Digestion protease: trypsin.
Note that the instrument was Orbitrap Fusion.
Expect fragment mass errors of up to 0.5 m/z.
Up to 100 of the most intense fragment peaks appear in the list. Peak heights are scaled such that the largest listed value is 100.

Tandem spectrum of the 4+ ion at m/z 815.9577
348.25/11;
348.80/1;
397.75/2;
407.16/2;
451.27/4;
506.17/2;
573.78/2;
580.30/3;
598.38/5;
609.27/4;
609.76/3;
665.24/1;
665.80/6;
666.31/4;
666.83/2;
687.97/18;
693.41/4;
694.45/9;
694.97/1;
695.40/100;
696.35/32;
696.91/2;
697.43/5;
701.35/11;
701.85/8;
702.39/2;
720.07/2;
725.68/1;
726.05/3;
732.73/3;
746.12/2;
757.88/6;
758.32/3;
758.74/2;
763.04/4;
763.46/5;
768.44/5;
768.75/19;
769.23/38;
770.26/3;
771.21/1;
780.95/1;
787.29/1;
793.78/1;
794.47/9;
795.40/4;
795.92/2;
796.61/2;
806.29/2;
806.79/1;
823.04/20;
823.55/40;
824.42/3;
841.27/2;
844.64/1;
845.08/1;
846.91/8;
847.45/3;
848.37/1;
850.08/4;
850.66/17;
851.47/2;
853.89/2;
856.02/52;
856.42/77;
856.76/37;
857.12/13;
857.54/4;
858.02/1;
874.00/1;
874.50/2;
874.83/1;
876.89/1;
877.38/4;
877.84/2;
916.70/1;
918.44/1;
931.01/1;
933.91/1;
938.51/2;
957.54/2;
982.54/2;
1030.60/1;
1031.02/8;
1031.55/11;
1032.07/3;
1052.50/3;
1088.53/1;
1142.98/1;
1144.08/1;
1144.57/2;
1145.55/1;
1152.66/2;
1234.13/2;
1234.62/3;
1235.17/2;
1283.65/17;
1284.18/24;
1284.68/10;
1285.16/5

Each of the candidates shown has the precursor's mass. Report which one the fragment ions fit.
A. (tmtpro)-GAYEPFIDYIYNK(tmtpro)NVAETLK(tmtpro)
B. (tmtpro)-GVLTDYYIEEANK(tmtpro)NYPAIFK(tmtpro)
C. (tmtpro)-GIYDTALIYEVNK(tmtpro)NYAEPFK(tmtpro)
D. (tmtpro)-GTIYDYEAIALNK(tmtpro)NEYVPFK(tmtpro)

(tmtpro)-GTIYDYEAIALNK(tmtpro)NEYVPFK(tmtpro), option D.

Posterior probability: 99%
Peak identities: 348.25 y3++; 451.27 y1; 598.38 y2; 695.40 y3; 696.35 y3 isotope; 701.35 b10++; 757.88 b11++; 794.47 y4; 795.40 y4 isotope; 957.54 y5; 1031.55 b13++; 1284.18 b17++